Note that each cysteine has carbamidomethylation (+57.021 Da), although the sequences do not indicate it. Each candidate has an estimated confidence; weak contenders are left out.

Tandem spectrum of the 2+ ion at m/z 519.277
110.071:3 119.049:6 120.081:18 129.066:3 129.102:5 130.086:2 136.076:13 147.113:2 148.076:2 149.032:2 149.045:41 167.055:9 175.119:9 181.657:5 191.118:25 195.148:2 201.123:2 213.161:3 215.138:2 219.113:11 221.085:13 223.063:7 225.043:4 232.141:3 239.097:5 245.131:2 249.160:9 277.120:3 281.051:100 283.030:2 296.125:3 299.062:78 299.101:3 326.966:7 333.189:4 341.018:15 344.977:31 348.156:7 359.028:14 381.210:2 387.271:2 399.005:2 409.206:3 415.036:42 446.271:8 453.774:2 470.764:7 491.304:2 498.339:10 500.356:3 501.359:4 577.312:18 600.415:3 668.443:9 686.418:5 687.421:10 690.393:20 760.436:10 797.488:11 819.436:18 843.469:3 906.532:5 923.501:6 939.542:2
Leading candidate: AFEIMLTGR
Match confidence: confident
Formula: C46H76N12O13S | Theoretical neutral mass: 1036.5376 Da | Intensity explained: 21% | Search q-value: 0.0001 | Species: Mycobacterium tuberculosis | Measured neutral mass: 1036.539 Da
Explained peaks:
175.119,y1
232.141,y2
333.189,y3
446.271,y4
577.312,y5
690.393,y6
819.436,y7
219.113,b2
348.156,b3
191.118,a2
120.081,imm(F)

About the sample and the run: organism=Mycobacterium tuberculosis H37Rv. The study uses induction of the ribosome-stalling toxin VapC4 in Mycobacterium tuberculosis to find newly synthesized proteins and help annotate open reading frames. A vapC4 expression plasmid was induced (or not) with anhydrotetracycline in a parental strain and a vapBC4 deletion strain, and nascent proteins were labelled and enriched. Digestion protease: trypsin. The instrument was Orbitrap Eclipse.